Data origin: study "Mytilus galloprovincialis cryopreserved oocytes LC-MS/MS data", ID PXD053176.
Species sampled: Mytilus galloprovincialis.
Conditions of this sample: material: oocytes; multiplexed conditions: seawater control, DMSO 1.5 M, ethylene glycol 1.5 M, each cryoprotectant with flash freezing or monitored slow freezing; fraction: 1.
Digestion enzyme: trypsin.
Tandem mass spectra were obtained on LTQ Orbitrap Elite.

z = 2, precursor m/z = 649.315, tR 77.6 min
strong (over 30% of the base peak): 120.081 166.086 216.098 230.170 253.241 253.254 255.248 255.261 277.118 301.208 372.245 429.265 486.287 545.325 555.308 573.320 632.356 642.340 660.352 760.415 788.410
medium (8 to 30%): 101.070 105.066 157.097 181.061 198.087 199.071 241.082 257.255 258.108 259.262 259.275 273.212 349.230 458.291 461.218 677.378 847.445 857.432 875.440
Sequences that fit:
1. [TMT6plex]-AAGGSSQSQEF (99%)
Formula: C51[13C]4H85N14[15N]O21 | Explained intensity: 72% | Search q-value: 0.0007 | Species: Mytilus galloprovincialis
Fragment assignments: 166.09 y1, 301.21 b1, 372.25 b2, 429.27 b3, 486.29 b4, 573.32 b5, 660.35 b6, 788.41 b7, 875.44 b8, 277.12 y2-H2O, 555.31 b5-H2O, 642.34 b6-H2O, 857.43 b8-H2O, 273.21 a1, 458.29 a4, 545.33 a5, 632.36 a6, 760.42 a7, 847.45 a8, 198.09 internal-SQ-H2O, 216.10 internal-SQ, 258.11 internal-QE, 101.07 Q immonium, 120.08 F immonium, 230.17 whole tag